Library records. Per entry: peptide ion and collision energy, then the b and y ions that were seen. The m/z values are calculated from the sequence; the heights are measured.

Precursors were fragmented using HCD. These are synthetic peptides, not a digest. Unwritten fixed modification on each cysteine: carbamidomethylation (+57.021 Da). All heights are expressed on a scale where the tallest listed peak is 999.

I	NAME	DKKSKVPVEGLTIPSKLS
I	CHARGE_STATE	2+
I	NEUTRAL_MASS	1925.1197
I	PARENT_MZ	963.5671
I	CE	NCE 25
# peak_mz	Int.	assignment
244.129	70	b2
347.229	70	y3
372.224	100	b3
434.261	30	y4
459.256	70	b4
531.314	999	y5
587.351	180	b5
644.398	70	y6
686.420	669	b6
698.414	60	b13++
745.445	60	y7
842.006	220	y16++
854.504	310	b16++
882.541	40	b8
906.054	480	y17++
911.046	869	b17++
915.551	90	y9
1011.583	80	b9
1044.594	40	y10
1181.689	60	b11
1240.715	529	y12
1282.737	30	b12
1339.783	100	y13
1395.821	330	b13
END

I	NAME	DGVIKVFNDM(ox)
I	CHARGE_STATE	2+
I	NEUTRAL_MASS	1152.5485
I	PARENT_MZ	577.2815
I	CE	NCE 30
# peak_mz	Int.	assignment
166.053	490	y1
173.056	260	b2
272.124	999	b3
281.080	500	y2
385.208	170	b4
395.123	210	y3
513.303	60	b5
542.192	180	y4
612.372	290	b6
641.260	110	y5
759.440	190	b7
769.355	529	y6
873.483	150	b8
882.439	909	y7
981.507	70	y8
988.510	290	b9
END

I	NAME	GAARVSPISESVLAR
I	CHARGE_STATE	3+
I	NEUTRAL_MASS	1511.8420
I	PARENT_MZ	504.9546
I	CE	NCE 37
# peak_mz	Int.	assignment
129.066	40	b2
175.119	300	y1
246.156	180	y2
271.656	120	b6++
320.182	559	b7++
356.204	110	b4
359.240	460	y3
376.724	20	b8++
420.240	30	b9++
455.272	60	b5
458.309	260	y4
542.305	799	b6
545.341	849	y5
639.357	30	b7
657.380	30	y12++
674.383	310	y6
692.899	30	y13++
752.441	280	b8
761.415	999	y7
839.473	90	b9
874.499	60	y8
968.516	40	b10
971.552	20	y9
1055.548	20	b11
END

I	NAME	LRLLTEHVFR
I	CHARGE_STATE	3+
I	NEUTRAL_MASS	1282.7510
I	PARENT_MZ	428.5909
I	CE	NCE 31
# peak_mz	Int.	assignment
175.119	250	y1
270.192	90	b2
279.661	539	y4++
299.208	20	b5++
322.187	519	y2
344.182	10	y5++
383.277	130	b3
394.706	40	y6++
421.256	999	y3
432.259	230	b7++
451.248	10	y7++
481.793	30	b8++
496.361	210	b4
558.315	440	y4
597.408	170	b5
687.357	130	y5
726.451	699	b6
788.405	90	y6
863.510	50	b7
END